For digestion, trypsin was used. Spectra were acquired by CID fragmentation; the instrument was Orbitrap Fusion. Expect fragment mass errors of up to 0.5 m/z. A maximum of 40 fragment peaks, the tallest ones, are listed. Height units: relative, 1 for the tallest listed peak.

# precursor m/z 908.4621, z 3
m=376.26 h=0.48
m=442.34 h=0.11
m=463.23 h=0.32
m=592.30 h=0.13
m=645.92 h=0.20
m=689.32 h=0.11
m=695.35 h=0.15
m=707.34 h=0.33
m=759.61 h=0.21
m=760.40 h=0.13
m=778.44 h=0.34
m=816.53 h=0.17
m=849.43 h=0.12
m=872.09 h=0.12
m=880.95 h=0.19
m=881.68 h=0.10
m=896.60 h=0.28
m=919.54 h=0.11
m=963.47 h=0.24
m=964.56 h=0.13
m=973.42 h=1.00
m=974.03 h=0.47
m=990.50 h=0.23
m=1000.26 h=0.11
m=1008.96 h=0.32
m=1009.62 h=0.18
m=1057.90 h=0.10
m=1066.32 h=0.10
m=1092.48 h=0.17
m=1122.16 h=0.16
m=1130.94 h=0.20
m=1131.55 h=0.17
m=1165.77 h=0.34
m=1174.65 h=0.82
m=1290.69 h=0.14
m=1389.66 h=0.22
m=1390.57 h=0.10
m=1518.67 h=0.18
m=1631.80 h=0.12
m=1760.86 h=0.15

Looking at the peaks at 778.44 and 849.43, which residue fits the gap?
Gap of 70.99 observed, consistent with residue mass 71.04 for alanine (A).

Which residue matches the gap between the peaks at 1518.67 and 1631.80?
The observed gap, 113.13, agrees with the residue mass of leucine or isoleucine (L/I), 113.08.

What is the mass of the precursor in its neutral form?
Neutral mass = 3 × (m/z − 1.00728) = 2722.364 Da.

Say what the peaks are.
376.26 (y1); 463.23 (y2); 592.30 (y3); 707.34 (y4); 778.44 (y5); 849.43 (y6); 963.47 (y7); 1092.48 (y8); 442.34 (b2); 919.54 (b6); 990.50 (b7); 1290.69 (b10); 645.92 (b10++); 1389.66 (b11); 695.35 (b11++); 1518.67 (b12); 1631.80 (b13); 816.53 (b13++); 1760.86 (b14); 880.95 (b14++); 973.42 (b16++); 1008.96 (b17++); 1066.32 (b18++); 1130.94 (b19++); 1174.65 (b20++); 689.32 (y4-H2O); 872.09 (b14-H2O++); 1000.26 (b17-H2O++); 1122.16 (b19-H2O++); 1165.77 (b20-H2O++); 964.56 (y7 isotope); 1390.57 (b11 isotope)

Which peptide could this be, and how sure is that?
[TMT6plex]-LVTM[Oxidation]QTAGNEVELENAADESK[TMT6plex] (0.99)

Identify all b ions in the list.
b2, b6, b7, b10, b11, b12, b13, b14, b16, b17, b18, b19 and b20.

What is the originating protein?
ATP-dependent translocase ABCB1 (ABCB1, P08183), residues 625 to 645.

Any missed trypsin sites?
Missed sites: 0.

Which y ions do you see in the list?
y1, y2, y3, y4, y5, y6, y7 and y8.